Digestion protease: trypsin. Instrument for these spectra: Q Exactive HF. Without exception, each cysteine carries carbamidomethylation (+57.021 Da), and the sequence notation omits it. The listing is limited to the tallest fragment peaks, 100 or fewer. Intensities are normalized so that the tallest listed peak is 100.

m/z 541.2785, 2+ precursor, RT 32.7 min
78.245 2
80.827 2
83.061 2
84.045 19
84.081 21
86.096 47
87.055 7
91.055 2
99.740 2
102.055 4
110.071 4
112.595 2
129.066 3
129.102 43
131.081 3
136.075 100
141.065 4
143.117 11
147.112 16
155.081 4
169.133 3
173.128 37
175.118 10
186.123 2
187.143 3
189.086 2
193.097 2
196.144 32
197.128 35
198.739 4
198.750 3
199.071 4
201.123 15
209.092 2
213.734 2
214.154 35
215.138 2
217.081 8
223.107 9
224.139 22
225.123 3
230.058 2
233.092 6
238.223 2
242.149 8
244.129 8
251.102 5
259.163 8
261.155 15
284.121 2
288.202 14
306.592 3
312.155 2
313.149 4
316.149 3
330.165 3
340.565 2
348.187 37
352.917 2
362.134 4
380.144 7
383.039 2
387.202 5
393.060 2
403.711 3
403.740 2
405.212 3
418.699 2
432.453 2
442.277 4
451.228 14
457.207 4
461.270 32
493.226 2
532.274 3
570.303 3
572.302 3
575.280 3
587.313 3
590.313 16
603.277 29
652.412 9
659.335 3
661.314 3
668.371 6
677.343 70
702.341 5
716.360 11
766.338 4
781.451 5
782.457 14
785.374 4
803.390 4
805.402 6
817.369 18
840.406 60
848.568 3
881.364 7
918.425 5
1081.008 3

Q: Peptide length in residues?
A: Length: 9 residues.

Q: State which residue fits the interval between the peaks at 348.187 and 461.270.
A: The observed gap, 113.083, agrees with the residue mass of leucine or isoleucine (L/I), 113.084.

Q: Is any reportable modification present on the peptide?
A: No, there is none to report.

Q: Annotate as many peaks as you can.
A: 84.045: immonium E-18, 84.081: immonium K-17, 86.096: immonium L/I, 87.055: immonium N, 102.055: immonium E, 129.102: y1-18, 136.075: immonium Y, 147.112: y1, 173.128: internal IS-28, 189.086: internal SE-28, 199.071: internal SE-18, 201.123: internal IS, 214.154: a2, 217.081: internal SE, 223.107: internal YS-28, 224.139: b2-18, 225.123: b2-17, 233.092: internal YS-18, 242.149: b2, 244.129: y2-17, 251.102: internal YS, 261.155: y2, 312.155: internal SEI-18, 330.165: internal SEI, 348.187: y3, 362.134: internal YSE-18, 380.144: internal YSE, 387.202: b3-18, 405.212: b3, 461.270: y4, 493.226: internal LYSE, 532.274: p-18^2+, 572.302: y5-18, 590.313: y5, 603.277: b5-18, 659.335: y6-18, 677.343: y6, 716.360: b6-18, 803.390: b7-18, 840.406: y7, 918.425: b8-17

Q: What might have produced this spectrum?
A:
  QLYSEISNK - very high

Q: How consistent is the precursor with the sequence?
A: Compared with the calculated m/z (541.2798), the error amounts to -2.5 ppm.

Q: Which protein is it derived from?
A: Proliferation-associated protein 2G4, 38kDa (M24 family) (A0A3Q0KPU0), residues 265 to 273.